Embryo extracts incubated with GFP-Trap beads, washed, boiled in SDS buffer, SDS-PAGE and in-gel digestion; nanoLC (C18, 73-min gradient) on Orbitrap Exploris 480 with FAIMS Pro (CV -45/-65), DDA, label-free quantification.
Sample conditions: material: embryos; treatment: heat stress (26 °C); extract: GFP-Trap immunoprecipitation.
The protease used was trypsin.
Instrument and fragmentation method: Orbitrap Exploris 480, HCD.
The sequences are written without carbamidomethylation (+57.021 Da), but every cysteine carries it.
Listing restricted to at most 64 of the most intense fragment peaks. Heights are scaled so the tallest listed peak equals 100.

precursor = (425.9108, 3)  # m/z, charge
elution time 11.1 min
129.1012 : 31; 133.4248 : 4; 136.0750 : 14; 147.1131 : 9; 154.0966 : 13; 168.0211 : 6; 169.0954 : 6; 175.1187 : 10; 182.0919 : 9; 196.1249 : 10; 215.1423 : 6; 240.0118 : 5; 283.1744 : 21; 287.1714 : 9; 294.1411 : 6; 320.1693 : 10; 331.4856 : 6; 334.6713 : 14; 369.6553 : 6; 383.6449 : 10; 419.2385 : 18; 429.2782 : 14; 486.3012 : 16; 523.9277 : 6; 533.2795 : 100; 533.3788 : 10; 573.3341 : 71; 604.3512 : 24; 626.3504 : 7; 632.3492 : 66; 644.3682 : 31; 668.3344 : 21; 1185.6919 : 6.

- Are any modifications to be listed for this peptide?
  No, none to report.

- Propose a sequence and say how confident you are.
  RYVNVASGPGKK
Est. probability: 0.99

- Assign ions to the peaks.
  129.1012: y1-H2O
136.0750: imm(Y)
147.1131: y1
215.1423: y4 2+
283.1744: internal PGK
287.1714: y6 2+
320.1693: b2
419.2385: b3
429.2782: y4
486.3012: y5
533.2795: b4
573.3341: y6
604.3512: a5
626.3504: y7-H2O
632.3492: b5
644.3682: y7